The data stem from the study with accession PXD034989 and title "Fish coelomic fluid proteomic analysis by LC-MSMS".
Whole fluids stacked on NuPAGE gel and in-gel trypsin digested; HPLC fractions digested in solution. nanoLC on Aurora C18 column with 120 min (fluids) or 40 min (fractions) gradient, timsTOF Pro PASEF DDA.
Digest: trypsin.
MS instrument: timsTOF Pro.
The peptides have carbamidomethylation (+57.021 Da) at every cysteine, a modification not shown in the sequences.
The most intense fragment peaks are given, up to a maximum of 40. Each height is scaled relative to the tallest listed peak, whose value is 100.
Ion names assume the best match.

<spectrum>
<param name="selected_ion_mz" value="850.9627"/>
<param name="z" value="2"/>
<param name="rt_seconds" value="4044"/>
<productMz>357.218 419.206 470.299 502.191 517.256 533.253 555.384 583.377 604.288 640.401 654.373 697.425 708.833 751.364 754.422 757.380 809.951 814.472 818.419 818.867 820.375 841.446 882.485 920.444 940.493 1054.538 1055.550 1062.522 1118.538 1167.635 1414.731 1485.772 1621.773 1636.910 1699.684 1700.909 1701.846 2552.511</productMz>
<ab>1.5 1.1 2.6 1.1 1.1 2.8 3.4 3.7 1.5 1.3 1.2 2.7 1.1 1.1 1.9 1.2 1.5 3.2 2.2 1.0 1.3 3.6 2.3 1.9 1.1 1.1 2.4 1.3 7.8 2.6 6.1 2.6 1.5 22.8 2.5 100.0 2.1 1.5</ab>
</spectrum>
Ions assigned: 419.206: y3+; 533.253: y4+; 604.288: y5+; 818.419: y7+; 1118.538: y10+; 357.218: b3+; 470.299: b4+; 583.377: b5+; 640.401: b6+; 697.425: b7+; 754.422: y7-CH4SO+; 1054.538: y10-CH4SO+; 1167.635: y11-CH4SO+; 555.384: a5+; 1700.909: prec+
Rank 1: KVELLGGWTLANPM[Oxidation]R
Reliability: 90%
Chemical formula: C76H125N21O21S | Mass error: +1.7 ppm | Share of listed intensity explained: 68% | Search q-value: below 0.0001 | Protein: L-cystatin-like (LOC113109580, A0A6P6Q651) | Residues: 33-47